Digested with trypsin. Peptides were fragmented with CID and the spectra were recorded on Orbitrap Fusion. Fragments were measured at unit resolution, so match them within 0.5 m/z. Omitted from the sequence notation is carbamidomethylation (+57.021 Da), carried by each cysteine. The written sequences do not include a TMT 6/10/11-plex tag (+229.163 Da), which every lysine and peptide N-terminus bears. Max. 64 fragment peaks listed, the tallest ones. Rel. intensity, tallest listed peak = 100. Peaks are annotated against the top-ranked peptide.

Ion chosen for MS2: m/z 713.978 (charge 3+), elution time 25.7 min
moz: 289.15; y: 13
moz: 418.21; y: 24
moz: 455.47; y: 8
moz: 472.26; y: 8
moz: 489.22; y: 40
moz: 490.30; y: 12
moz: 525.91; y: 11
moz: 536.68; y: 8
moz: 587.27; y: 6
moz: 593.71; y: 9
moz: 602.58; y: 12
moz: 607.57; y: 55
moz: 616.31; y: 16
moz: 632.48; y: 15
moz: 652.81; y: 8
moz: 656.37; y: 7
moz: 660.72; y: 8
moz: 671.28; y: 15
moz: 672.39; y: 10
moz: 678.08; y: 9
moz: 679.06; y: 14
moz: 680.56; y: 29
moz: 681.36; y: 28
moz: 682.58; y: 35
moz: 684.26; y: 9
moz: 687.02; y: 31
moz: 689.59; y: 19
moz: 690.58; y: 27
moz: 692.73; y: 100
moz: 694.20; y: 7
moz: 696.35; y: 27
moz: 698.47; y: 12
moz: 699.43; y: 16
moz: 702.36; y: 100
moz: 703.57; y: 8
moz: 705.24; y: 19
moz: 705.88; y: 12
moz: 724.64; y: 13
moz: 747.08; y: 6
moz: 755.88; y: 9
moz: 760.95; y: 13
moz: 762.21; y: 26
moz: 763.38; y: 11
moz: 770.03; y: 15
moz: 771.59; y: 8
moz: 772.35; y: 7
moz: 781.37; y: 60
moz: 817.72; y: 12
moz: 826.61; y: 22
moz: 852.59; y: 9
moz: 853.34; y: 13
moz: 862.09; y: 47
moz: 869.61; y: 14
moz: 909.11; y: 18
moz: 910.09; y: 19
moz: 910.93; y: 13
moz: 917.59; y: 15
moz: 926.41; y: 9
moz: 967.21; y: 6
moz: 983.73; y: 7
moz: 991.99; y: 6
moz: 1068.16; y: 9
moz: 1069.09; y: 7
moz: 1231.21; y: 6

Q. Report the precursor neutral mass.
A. Subtract 1.00728 from the m/z and multiply the result by 3: 2138.912 Da.

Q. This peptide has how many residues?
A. Its length is 16 residues.

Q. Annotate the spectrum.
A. 289.15 is y2 | 418.21 is y3 | 489.22 is y4 | 762.21 is y6 | 909.11 is y7 | 536.68 is y8^2+ | 587.27 is y9^2+ | 781.37 is b5 | 967.21 is b7 | 689.59 is b10^2+ | 770.03 is b11^2+ | 826.61 is b12^2+ | 862.09 is b13^2+ | 926.41 is b14^2+ | 983.73 is b15^2+ | 472.26 is y4-NH3 | 525.91 is b8-H2O^2+ | 760.95 is b11-H2O^2+ | 680.56 is y11^2+ or b10-H2O^2+ | 490.30 is y4 M+1 | 763.38 is y6 M+1

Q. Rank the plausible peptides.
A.
- TM[Oxidation]STDEGTYM[Oxidation]CIAENR (0.99)

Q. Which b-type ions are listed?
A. b5, b7, b10, b11, b12, b13, b14 and b15.

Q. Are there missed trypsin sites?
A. No, none.